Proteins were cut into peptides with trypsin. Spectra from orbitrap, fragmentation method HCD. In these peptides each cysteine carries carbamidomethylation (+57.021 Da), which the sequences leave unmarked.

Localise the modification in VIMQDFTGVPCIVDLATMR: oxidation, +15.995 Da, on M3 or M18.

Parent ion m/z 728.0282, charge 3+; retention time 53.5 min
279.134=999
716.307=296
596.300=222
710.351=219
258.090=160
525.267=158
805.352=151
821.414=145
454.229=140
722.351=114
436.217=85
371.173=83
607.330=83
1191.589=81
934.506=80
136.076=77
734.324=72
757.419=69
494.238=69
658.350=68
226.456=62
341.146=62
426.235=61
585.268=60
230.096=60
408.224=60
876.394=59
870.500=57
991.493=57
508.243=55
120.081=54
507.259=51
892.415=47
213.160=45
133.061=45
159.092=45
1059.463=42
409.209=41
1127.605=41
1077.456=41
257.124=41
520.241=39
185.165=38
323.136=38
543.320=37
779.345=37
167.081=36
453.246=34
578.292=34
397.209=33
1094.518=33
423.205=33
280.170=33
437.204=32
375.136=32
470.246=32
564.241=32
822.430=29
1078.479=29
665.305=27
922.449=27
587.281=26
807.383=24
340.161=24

The ion evidence from y10++ at 596.300, y5 at 607.330 and y7 at 821.414 matches a modified M18 and not a modification on M3. The peptide is VIMQDFTGVPCIVDLATM(ox)R, with the modification on M18.

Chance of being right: 0.99
Peak assignments: 120.081 -> F immonium, 185.165 -> a2, 213.160 -> b2, 371.173 -> int. PCI, 375.136 -> int. MQD, 423.205 -> y3, 470.246 -> int. VPCI, 494.238 -> y4, 585.268 -> int. PCIVD, 587.281 -> b5, 596.300 -> y10++, 607.330 -> y5, 658.350 -> y6-CH4SO, 722.351 -> y6, 757.419 -> y7-CH4SO, 821.414 -> y7, 870.500 -> y8-CH4SO, 892.415 -> b8, 934.506 -> y8, 991.493 -> b9, 1094.518 -> y9, 1191.589 -> y10